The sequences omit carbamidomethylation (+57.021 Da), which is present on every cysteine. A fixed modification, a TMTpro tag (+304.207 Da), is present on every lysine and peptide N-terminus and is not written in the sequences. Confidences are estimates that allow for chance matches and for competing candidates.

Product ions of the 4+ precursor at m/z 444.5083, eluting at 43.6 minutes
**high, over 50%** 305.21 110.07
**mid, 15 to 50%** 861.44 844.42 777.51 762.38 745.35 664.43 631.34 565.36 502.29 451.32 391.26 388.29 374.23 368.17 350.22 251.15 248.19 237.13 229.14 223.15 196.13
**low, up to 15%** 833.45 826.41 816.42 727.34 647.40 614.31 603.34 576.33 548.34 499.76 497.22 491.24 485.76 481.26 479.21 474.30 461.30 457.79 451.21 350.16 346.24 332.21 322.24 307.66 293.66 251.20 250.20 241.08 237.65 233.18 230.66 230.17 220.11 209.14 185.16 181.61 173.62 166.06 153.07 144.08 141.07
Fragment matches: 110.07 imm. H; 209.14 int VH-CO; 223.15 int HL-CO; 237.13 int VH; 251.15 int HL; 305.21 whole tag; 346.24 a1; 350.22 int VHL; 368.17 int MVH; 374.23 b1; 451.32 y1; 457.79 y5++; 474.30 a2; 481.26 int MVHL; 491.24 b6-NH3++; 497.22 int EMVH; 499.76 b6++; 502.29 b2; 548.34 y2-NH3; 565.36 y2; 603.34 a3; 614.31 b3-NH3; 631.34 b3; 647.40 y3-NH3; 664.43 y3; 745.35 b4-NH3; 762.38 b4; 777.51 y4; 833.45 a5; 844.42 b5-NH3; 861.44 b5
Peptide call: S(-18.01)QEMVHLVNK - fairly high, 90%
PTMs: dehydration on S1 | Theoretical neutral mass: 1774.0057 Da | Precursor mass error: -0.9 ppm | Intensity explained: 68% | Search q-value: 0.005 | Residues the ladder does not order: none

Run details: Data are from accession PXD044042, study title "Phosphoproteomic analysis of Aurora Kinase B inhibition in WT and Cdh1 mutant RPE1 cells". The sample comes from Homo sapiens. Experimental condition: strain: RPE1; material: cells; tmt mix: wild type and Cdh1 mutant, barasertib and untreated. Enzyme: trypsin. Mass spectrometer: Orbitrap Eclipse. Fragmentation method: HCD.